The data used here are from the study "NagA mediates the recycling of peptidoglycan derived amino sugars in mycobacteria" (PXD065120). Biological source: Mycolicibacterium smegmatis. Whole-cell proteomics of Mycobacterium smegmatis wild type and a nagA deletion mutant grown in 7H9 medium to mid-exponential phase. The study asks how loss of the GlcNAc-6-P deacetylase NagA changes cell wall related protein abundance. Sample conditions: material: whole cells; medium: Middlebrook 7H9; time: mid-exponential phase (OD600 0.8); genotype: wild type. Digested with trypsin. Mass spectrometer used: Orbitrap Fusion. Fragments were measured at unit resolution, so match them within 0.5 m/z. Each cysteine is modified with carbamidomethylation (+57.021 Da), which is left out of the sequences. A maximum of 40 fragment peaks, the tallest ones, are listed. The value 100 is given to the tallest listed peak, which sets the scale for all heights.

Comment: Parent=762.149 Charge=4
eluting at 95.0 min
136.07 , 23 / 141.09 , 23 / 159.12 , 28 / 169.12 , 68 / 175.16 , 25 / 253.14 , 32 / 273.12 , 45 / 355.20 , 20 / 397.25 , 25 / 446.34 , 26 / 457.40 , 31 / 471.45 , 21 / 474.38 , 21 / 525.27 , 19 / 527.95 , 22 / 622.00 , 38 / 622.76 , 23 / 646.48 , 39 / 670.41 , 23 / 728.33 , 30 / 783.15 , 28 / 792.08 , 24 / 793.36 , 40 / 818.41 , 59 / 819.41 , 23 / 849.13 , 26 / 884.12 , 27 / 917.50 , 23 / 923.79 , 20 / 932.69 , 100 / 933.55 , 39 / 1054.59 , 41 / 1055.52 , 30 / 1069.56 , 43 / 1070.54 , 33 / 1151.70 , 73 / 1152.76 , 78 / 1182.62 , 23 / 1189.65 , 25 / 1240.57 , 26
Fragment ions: 175.16 [y1 +R], 446.34 [y4 +ALS], 646.48 [y6 +SL], 818.41 [y8 +GD], 917.50 [y9 +V], 1054.59 [y10 +H], 527.95 [y10^2], 1240.57 [y12 +AD], 670.41 [y13^2 +V], 728.33 [y14^2 +D], 792.08 [y15^2 +Q], 884.12 [y17^2 +AI], 932.69 [y18^2 +P], 622.00 [y18^3], 471.45 [b9^2], 1069.56 [b10 +Q], 1182.62 [b11 +L], 783.15 [y15-H2O^2], 136.07 [imm Y], 819.41 [y8 13C], 1055.52 [y10 13C], 1070.54 [b10 13C]
Peptide matches: {"GATLLAHNYQLPAIQDVADHVGDSLALSR": 0.98}
Molecular formula: C133H213N39O43
Calculated mass: 3044.5679 Da
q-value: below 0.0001
Source protein: Quinolinate synthase (nadA, I7G8R1)
Residues: 60-88
Taxon: Mycolicibacterium smegmatis